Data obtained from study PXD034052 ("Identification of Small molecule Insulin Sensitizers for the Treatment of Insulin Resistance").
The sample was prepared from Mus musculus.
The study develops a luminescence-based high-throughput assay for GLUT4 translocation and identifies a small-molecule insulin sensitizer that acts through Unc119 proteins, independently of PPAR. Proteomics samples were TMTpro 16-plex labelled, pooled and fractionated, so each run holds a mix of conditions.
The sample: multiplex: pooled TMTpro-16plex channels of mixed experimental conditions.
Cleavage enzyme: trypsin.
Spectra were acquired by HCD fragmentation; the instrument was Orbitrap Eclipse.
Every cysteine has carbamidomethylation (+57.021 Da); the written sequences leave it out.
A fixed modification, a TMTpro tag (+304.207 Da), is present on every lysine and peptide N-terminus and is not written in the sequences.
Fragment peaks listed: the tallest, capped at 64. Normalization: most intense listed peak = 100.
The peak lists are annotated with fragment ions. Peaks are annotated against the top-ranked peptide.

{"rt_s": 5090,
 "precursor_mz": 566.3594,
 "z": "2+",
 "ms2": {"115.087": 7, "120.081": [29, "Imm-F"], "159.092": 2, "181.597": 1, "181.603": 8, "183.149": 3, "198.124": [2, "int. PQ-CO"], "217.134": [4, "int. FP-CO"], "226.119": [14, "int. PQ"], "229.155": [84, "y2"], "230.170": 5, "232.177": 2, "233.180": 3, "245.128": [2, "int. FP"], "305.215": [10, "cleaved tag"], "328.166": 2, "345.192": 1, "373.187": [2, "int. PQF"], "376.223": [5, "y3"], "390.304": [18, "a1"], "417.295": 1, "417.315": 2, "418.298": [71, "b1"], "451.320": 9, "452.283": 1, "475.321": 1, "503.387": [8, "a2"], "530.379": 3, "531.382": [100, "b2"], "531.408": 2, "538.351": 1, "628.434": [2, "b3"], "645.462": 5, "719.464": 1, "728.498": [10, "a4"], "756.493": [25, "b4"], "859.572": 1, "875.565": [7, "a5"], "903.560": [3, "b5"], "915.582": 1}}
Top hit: LLPQFPL
Conf.: highly likely, 90%
Precursor error: +1.6 ppm | Matched intensity: 87% | Cleavages seen: 5 of 6 | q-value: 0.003 | From protein: Carnosine N-methyltransferase (Carnmt1, Q80UY1) | Protein's organism: Mus musculus | Specificity: one end was not made by the enzyme | Stretches of unproven order: P6-L7